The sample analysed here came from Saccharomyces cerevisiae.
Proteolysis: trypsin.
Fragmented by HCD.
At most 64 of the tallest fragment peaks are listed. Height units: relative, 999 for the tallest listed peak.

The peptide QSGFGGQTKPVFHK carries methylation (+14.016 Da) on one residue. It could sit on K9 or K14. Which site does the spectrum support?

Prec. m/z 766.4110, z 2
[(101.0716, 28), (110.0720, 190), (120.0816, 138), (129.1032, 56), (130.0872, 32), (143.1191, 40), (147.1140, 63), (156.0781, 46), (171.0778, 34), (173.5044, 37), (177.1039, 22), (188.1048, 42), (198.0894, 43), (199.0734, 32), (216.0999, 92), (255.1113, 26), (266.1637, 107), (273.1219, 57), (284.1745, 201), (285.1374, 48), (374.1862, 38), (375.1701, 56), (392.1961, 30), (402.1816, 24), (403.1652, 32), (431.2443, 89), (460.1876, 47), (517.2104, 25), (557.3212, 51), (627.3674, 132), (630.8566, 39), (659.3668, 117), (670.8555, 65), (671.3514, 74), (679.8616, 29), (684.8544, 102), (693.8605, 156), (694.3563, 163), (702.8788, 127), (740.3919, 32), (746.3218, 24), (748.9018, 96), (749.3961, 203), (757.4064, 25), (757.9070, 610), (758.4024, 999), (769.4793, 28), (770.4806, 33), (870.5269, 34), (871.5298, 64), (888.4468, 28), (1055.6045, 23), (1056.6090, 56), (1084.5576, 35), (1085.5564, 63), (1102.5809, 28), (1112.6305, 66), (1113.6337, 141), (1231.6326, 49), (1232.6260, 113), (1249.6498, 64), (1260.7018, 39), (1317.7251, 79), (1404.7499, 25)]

Supporting ion data: y2 at 284.1745, y3 at 431.2443 and y5 at 627.3674. Fit: K9, not K14. The site is K9: QSGFGGQTK(me)PVFHK.

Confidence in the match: 90%
Peaks accounted for: 101.0716: a1, 110.0720: imm(H), 120.0816: imm(F), 129.1032: y1-H2O, 130.0872: y1-NH3, 147.1140: y1, 188.1048: a2, 198.0894: b2-H2O, 199.0734: b2-NH3, 216.0999: b2, 255.1113: b3-H2O, 266.1637: y2-H2O, 273.1219: b3, 284.1745: y2, 402.1816: b4-H2O, 403.1652: b4-NH3, 431.2443: y3, 460.1876: b5-NH3, 517.2104: b6-NH3, 627.3674: y5, 746.3218: b8-NH3, 757.4064: p-H2O 2+, 769.4793: y6, 870.5269: y7, 1055.6045: y9, 1084.5576: b11-NH3, 1112.6305: y10, 1231.6326: b12-NH3